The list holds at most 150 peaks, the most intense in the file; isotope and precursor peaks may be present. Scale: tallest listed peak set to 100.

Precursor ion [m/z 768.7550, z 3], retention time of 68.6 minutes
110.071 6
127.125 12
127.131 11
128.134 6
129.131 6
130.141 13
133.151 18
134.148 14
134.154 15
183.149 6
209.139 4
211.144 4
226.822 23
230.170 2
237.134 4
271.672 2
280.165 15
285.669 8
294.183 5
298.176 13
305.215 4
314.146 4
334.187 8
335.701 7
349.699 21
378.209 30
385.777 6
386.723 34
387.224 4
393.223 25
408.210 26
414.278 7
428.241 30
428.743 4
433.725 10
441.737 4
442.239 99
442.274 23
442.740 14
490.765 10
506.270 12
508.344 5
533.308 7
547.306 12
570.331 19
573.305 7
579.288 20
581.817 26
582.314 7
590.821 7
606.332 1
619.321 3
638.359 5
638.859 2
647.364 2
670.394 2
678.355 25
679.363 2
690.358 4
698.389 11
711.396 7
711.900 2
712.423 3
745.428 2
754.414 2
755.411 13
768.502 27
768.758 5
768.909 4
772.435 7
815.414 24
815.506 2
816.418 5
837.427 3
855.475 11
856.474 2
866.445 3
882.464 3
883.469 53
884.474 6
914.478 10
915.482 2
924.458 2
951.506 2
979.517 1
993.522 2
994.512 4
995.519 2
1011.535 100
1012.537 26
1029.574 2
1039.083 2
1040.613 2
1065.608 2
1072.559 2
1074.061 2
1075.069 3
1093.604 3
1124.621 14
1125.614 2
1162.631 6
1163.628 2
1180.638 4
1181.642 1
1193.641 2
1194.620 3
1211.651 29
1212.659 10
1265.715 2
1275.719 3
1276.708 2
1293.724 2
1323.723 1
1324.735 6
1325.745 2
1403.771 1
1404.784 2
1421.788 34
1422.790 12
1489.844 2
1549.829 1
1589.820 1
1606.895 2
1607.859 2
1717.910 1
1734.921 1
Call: [+304.2071]-HQQGQPLSLPVHVADAFR
Assignment confidence: firm
Runners-up: nothing close
PTMs: a TMTpro tag on the N-terminus | Monoisotopic mass: 2303.2459 Da | Precursor error: -1.2 ppm | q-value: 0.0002 | Precursor neutral mass: 2303.243 Da | Order not shown by the fragments: A14-D15, A16-R18
Explained peaks: H immonium = 110.071, reporter ion = 127.125, reporter ion = 127.131, reporter ion = 128.134, reporter ion = 129.131, reporter ion = 130.141, reporter ion = 133.151, reporter ion = 134.148, reporter ion = 134.154, internal PL-CO = 183.149, internal VH-CO = 209.139, internal PL = 211.144, internal VH = 237.134, internal PLS-H2O = 280.165, b2++ = 285.669, internal PLS = 298.176, cleaved tag = 305.215, internal QQG = 314.146, internal PVH = 334.187, b3++ = 349.699, b4++ = 378.209, y3+ = 393.223, y7++ = 408.210, a1+ = 414.278, b5-NH3++ = 433.725, b5++ = 442.239, b1+ = 442.274, b5++ isotope = 442.740, b6++ = 490.765, y9++ = 506.270, b7++ = 547.306, b2+ = 570.331, y5+ = 579.288, b8-H2O++ = 581.817, b8-H2O++ isotope = 582.314, b8++ = 590.821, y11++ = 606.332, internal PVHVAD = 619.321, b9-H2O++ = 638.359, b9-H2O++ isotope = 638.859, b9++ = 647.364, a3+ = 670.394, y6+ = 678.355, y6+ isotope = 679.363, b3+ = 698.389, y13++ = 711.396, y13++ isotope = 711.900, b11++ = 745.428, b4+ = 755.411, precursor+++ = 768.758, y7+ = 815.414, y7+ isotope = 816.418, a5+ = 855.475, a5+ isotope = 856.474, b5-NH3+ = 866.445, b5+ = 883.469, b5+ isotope = 884.474, y8+ = 914.478, y8+ isotope = 915.482, y9-H2O+ = 993.522, y9-NH3+ = 994.512, y9-NH3+ isotope = 995.519, y9+ = 1011.535, y9+ isotope = 1012.537, a7+ = 1065.608, b7+ = 1093.604, y10+ = 1124.621, b8-H2O+ = 1162.631, b8-H2O+ isotope = 1163.628, b8+ = 1180.638, b8+ isotope = 1181.642, y11-H2O+ = 1193.641, y11-NH3+ = 1194.620, y11+ = 1211.651, y11+ isotope = 1212.659, b9-H2O+ = 1275.719, b9+ = 1293.724, y12+ = 1324.735, y12+ isotope = 1325.745, y13-H2O+ = 1403.771, y13+ = 1421.788, y13+ isotope = 1422.790, b11+ = 1489.844, y16-NH3+ = 1717.910, y16+ = 1734.921

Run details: Enzyme used for proteolysis: trypsin. The instrument was Orbitrap Fusion Lumos.